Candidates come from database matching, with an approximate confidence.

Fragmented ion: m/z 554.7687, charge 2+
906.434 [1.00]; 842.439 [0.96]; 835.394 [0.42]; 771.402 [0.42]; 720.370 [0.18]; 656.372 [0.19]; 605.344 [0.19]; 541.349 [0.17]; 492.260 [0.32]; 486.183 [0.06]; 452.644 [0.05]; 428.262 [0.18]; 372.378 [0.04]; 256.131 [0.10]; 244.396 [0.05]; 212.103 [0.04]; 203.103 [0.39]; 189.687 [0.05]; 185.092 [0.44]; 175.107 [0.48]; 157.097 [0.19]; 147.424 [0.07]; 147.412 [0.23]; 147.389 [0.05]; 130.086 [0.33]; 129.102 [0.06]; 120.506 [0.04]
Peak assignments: 175.11: a2, 185.09: b2-H2O, 203.10: b2, 256.13: b3-H2O, 428.26: y4-CH4SO, 486.18: b5-H2O, 492.26: y4, 541.35: y5-CH4SO, 605.34: y5, 656.37: y6-CH4SO, 720.37: y6, 771.40: y7-CH4SO, 835.39: y7, 842.44: y8-CH4SO, 906.43: y8
Best hit: TTADDIAVM[+15.9949]R (confidence 99%)
PTMs: oxidation on M9; Theoretical neutral mass: 1107.5230 Da; Explained intensity: 82%; Bond coverage: 5 of 9; From protein: Arf-GAP with coiled-coil, ANK repeat and PH domain-containing protein 2 (LOC113498610, A0A7E5W1I1); Protein positions: 219-228; Measured neutral mass: 1107.523 Da; Order taken from the database: A7-R10

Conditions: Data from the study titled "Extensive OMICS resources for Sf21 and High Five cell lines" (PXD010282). Organisms in this study: Spodoptera frugiperda and Trichoplusia ni. Sample conditions: strain: High Five; material: cells; extract: tryptic peptides, high pH reversed-phase prefractionated; method: MaxQuant Andromeda peak list, HCD FTMS. Proteolysis was carried out with trypsin. Fragments with a clear isotope pattern were recalculated as singly charged ions.